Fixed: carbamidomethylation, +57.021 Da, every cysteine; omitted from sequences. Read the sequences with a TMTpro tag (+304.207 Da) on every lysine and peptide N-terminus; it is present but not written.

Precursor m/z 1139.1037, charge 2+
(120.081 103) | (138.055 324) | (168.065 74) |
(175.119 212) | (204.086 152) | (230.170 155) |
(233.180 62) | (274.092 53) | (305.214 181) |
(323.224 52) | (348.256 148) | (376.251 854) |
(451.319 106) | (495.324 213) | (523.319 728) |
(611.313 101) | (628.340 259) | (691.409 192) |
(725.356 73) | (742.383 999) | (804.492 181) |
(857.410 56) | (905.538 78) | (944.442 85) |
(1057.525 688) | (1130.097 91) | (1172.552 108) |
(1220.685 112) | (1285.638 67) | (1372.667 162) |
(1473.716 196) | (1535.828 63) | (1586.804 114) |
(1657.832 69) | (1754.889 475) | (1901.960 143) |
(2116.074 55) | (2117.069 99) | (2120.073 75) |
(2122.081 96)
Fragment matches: y1 +R = 175.119; y6 = 628.340; y7 +N = 742.383; y8 +D = 857.410; y9 +S = 944.442; y10 +L = 1057.525; y11 +D = 1172.552; y12 +L = 1285.638; y13 +S = 1372.667; y14 +T = 1473.716; y15 +L = 1586.804; y16 +A = 1657.832; y17 +P = 1754.889; y18 +F = 1901.960; b1 +A = 376.251; b2 +F = 523.319; b4 +PA = 691.409; b5 +L = 804.492; b6 +T = 905.538; b9 +SLD = 1220.685; b12 +LSD = 1535.828; y6-17 = 611.313; y7-17 = 725.356; a1 = 348.256; a2 = 495.324; precursor-18^2+ = 1130.097; immonium F = 120.081; cleaved tag = 305.214
Proposed peptide: AFPALTSLDLSDNPGLGER, 0.99
Modified residues: only the fixed ones
Error: -2.0 ppm
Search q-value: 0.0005

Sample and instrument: Taxonomy: Homo sapiens. The protein sample was treated with trypsin for digestion. These are HCD spectra acquired on Orbitrap Exploris 480.